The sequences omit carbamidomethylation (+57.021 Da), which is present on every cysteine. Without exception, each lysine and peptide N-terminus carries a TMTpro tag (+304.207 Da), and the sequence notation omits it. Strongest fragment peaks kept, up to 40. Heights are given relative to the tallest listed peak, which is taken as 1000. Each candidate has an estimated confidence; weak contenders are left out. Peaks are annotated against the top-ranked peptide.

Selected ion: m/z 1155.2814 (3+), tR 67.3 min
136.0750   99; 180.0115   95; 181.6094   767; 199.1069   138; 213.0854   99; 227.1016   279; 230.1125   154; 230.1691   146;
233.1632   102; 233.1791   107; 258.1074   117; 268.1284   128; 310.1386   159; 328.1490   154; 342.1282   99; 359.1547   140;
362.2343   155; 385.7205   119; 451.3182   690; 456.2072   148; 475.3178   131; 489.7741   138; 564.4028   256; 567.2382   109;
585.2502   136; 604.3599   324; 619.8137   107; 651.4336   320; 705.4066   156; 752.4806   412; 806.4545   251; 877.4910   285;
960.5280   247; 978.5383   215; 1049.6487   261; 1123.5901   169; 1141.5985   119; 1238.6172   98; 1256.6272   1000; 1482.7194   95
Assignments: 451.3182 [y1 +K]; 564.4028 [y2 +I]; 651.4336 [y3 +S]; 752.4806 [y4 +T]; 1049.6487 [y7 +PTV]; 362.2343 [b1 +G]; 475.3178 [b2 +L]; 604.3599 [b3 +E]; 705.4066 [b4 +T]; 806.4545 [b5 +T]; 877.4910 [b6 +A]; 978.5383 [b7 +T]; 1141.5985 [b8 +Y]; 1256.6272 [b9 +D]; 1482.7194 [b11 +PE]; 960.5280 [b7-H2O]; 1123.5901 [b8-H2O]; 1238.6172 [b9-H2O]; 199.1069 [internal-PT]; 213.0854 [internal-DP]; 227.1016 [internal-PE]; 230.1125 [internal-TQ]; 258.1074 [internal-QE]; 310.1386 [internal-PET-H2O]; 328.1490 [internal-PET]; 342.1282 [internal-DPE]; 359.1547 [internal-ETQ]; 456.2072 [internal-PETQ]; 585.2502 [internal-PETQE]; 136.0750 [Y immonium]
Shortlist: {"GLETTATYDPETQEFILNSPTVTSIK": "confident"}
PTMs: only the fixed ones | Bonds covered: 15 of 25 | Protein: Peroxisomal acyl-coenzyme A oxidase 1 (ACOX1, Q15067) | Location: 149-174

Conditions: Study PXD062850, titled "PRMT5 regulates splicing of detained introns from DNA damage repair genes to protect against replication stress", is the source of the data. Taxonomy: Homo sapiens. Recorded for this sample: material: Merkel cell carcinoma cells. For digestion, trypsin was used. Fragmentation was carried out by HCD, with Orbitrap Eclipse as the instrument.